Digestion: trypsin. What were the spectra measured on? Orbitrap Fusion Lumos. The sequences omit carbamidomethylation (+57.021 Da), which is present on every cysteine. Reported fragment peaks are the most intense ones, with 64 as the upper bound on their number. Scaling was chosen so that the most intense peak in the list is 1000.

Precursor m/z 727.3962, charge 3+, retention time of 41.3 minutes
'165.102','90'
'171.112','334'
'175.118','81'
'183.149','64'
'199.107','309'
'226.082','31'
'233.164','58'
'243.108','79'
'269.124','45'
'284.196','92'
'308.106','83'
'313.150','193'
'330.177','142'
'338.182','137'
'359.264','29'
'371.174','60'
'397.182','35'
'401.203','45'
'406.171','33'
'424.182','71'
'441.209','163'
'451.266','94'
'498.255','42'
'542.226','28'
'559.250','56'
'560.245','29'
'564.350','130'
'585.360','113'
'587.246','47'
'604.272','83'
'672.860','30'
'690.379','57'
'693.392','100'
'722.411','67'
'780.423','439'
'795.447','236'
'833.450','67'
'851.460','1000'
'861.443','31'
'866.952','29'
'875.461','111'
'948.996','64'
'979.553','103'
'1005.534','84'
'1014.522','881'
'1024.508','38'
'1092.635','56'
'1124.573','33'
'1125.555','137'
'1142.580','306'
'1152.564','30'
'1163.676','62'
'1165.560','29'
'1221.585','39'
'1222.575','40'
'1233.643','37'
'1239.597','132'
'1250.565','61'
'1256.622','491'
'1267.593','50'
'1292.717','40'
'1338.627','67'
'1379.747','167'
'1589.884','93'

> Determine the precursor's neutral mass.
Applying (m/z − 1.00728) × 3 yields 2179.167 Da.

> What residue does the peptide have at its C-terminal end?
K, lysine.

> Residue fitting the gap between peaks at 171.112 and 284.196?
Observed difference: 113.084. Matching residue: leucine or isoleucine (L/I). Residue mass: 113.084.

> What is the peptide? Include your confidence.
1) GIIFCPISEAIKEHPELVK (almost certain)

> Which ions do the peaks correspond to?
{"y7": 851.460, "b2": 171.112, "y14++": 795.447, "y12": 1379.747, "y5": 585.360, "y15++": 875.461, "y8": 979.553, "y14": 1589.884, "b3": 284.196, "y17++": 1005.534, "y6": 722.411, "y7-H2O": 833.450, "y16++": 948.996, "y10": 1163.676, "internal CPI": 371.174, "y12++": 690.379, "y9": 1092.635, "internal ISEA": 401.203, "internal PISEA": 498.255, "y11": 1292.717, "y3": 359.264, "y15-NH3++": 866.952}

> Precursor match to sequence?
m/z calculated: 727.3976. Resulting error: -2.0 ppm.